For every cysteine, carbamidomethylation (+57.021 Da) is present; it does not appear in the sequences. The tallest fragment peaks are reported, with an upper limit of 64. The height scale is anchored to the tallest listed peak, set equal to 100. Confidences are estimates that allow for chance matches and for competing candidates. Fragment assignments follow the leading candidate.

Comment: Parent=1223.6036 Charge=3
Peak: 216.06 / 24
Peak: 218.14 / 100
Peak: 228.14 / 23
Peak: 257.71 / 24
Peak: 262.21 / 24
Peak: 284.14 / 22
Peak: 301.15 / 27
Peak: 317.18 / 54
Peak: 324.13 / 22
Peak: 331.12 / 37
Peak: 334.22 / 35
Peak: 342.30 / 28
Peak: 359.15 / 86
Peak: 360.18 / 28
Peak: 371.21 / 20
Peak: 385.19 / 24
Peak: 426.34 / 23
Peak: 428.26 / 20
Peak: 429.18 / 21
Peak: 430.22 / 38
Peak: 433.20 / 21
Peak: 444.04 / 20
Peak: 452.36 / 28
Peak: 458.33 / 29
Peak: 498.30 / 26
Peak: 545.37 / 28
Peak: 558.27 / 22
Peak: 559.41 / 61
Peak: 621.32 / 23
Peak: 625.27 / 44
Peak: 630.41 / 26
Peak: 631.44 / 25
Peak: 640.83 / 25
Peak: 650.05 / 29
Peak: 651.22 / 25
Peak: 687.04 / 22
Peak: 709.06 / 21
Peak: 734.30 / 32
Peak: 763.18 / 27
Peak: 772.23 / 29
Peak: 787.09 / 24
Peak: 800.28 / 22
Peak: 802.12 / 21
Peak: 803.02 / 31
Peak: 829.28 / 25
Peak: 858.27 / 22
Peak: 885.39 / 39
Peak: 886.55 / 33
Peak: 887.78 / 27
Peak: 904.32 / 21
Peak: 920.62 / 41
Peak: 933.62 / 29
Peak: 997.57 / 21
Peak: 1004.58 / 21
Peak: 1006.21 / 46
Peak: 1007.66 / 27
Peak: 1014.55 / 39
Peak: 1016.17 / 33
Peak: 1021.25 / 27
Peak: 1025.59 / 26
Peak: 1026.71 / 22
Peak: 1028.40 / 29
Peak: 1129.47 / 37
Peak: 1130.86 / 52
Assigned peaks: 218.14: y2, 317.18: y3, 430.22: y4, 559.41: y5, 630.41: y6, 1006.21: y9, 734.30: y13++, 625.27: b5, 772.23: b6, 885.39: b7, 1014.55: b8, 1129.47: b9, 787.09: b14++, 324.13: b3-NH3
Top hit: LLNHFFLEDIGTGDLTSQSIFGEQSCEAEIVAK
Confidence: 0.90
Also possible: none
PTMs: only the fixed ones | Formula: C162H250N40O55S | Mass error: +4.7 ppm | Order not shown by the fragments: L1-F5, I10-D14, L15-I20, F21-Q24, S25-E27, A32-K33

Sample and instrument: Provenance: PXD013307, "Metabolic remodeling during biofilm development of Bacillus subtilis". Taxonomy: Bacillus subtilis subsp. subtilis NCIB 3610 = ATCC 6051 = DSM 10. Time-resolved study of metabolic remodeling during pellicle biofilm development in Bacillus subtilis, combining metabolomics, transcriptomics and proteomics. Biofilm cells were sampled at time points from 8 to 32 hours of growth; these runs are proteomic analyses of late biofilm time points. The sample: strain: NCIB 3610; material: pellicle biofilm cells; time: 28 h. Digestion of the proteins employed trypsin. Fragment ions were generated by HCD. Expect fragment mass errors of up to 0.5 m/z.